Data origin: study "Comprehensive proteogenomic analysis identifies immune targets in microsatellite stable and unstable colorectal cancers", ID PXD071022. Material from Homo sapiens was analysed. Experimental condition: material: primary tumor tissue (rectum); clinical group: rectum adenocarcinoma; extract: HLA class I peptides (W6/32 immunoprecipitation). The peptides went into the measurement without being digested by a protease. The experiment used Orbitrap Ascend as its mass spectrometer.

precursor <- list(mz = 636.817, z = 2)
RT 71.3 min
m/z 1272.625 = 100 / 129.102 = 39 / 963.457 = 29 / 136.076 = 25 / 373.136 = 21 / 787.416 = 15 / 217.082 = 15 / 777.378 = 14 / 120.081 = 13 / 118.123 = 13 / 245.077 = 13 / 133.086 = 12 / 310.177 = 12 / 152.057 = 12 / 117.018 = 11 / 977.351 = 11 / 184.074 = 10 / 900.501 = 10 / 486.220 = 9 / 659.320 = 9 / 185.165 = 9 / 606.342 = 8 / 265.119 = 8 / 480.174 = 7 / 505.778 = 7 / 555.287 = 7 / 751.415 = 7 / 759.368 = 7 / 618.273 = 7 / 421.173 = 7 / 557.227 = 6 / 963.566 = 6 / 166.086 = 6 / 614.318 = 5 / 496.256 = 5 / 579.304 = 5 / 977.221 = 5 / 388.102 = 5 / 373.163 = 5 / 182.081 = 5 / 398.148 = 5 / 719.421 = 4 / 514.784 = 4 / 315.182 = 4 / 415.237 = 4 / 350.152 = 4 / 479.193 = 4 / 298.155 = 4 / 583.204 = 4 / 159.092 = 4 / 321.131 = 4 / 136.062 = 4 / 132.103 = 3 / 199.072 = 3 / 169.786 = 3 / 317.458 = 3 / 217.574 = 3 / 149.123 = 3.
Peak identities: y1 at 182.081 | y2 at 310.177 | y3 at 496.256 | y4 at 659.320 | y5 at 787.416 | y6 at 900.501 | y7++ at 514.784 | y8++ at 579.304 | b2 at 245.077 | b3 at 373.136 | b4 at 486.220 | b5 at 614.318 | b6 at 777.378 | b7 at 963.457 | b6-H2O at 759.368 | a2 at 217.082 | precursor at 1272.625 | internal KYWK at 606.342 | imm Y at 136.076 | imm W at 159.092
Possible peptides: {"DEQLKYWKY": 0.99}
Elemental formula: C61H85N13O17
Share of listed intensity explained: 54%
Backbone bonds with an ion: 8 of 8
Protein match: Grainyhead-like protein 2 homolog (GRHL2, Q6ISB3)